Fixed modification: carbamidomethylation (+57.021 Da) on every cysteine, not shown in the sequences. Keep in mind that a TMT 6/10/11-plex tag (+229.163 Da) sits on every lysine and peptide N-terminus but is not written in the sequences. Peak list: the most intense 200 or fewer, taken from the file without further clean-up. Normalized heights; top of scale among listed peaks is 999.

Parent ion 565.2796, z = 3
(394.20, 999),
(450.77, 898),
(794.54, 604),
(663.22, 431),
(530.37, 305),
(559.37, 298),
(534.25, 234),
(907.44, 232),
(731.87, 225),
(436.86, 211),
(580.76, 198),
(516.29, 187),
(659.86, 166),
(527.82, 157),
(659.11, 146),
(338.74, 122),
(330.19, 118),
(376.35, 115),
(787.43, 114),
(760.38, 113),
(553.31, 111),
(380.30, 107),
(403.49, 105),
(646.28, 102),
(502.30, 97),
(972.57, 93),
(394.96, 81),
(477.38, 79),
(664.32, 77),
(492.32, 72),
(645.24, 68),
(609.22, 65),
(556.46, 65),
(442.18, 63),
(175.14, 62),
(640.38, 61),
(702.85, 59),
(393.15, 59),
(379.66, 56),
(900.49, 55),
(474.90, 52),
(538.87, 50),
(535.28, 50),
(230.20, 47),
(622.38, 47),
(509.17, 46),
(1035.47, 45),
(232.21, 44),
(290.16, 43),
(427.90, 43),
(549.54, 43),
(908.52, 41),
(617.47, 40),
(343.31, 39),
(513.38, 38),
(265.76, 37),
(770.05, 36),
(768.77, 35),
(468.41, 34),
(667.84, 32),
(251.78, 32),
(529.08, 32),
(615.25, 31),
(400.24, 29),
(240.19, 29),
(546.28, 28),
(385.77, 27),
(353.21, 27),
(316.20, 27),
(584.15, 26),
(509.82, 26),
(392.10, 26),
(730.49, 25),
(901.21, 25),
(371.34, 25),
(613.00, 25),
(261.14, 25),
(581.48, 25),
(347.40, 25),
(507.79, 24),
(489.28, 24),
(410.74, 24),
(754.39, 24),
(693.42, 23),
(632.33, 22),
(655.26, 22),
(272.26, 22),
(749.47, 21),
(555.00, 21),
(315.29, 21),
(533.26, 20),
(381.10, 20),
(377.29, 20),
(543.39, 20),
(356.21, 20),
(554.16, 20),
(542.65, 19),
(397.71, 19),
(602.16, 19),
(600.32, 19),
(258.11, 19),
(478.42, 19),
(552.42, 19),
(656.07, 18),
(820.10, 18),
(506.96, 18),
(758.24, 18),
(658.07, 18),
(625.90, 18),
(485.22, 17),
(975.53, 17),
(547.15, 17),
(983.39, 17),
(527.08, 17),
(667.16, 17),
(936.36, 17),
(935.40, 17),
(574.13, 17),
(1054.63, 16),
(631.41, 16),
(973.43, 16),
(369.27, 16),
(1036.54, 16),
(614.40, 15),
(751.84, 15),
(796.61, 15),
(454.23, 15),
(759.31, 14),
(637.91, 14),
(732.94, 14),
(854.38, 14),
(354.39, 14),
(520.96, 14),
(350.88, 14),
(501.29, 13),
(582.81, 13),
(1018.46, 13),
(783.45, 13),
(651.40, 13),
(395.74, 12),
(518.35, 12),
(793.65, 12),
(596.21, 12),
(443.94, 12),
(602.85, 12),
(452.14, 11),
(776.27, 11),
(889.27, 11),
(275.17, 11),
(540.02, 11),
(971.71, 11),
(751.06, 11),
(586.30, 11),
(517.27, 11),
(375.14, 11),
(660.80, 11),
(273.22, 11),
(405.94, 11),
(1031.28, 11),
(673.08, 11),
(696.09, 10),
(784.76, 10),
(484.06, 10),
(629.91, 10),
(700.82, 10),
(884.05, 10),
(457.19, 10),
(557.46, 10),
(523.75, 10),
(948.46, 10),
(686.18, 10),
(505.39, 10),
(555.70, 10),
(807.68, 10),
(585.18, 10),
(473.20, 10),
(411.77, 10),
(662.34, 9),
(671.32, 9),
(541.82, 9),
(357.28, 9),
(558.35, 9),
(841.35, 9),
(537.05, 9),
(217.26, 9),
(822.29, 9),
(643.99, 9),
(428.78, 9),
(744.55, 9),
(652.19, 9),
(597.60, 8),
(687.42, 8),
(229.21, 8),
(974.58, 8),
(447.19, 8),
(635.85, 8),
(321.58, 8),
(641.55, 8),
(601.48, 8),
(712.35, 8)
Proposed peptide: YHEQLMEMIDR [high]
Monoisotopic mass: 1692.8167 Da; Bonds covered: 10 of 10; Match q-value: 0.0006; Protein match: Tubulin gamma chain (PAPYR_7514, A0ABQ8UFI4); Species: Paratrimastix pyriformis
Assigned peaks: b4²⁺ = 394.20, b5²⁺ = 450.77, y6 = 794.54, y5 = 663.22, b2 = 530.37, p-H2O³⁺ = 559.37, y4 = 534.25, y7 = 907.44, b7²⁺ = 580.76, b6²⁺ or y4-H2O = 516.29, b3 = 659.11, b3²⁺ = 330.19, b4 = 787.43, b10²⁺ = 760.38, y3 = 403.49, b8²⁺ or y5-NH3 = 646.28, a2 = 502.30, y5 iso1 = 664.32, y1 = 175.14, b1 = 393.15, b5 = 900.49, y4 iso1 = 535.28, y8 = 1035.47, y2 = 290.16, y7 iso1 = 908.52, y8 iso1 = 1036.54

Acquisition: The specimen is from Paratrimastix pyriformis. Enzyme: trypsin. Fragmentation by CID; spectra measured on Orbitrap Fusion. Fragment m/z values are accurate only to about 0.5.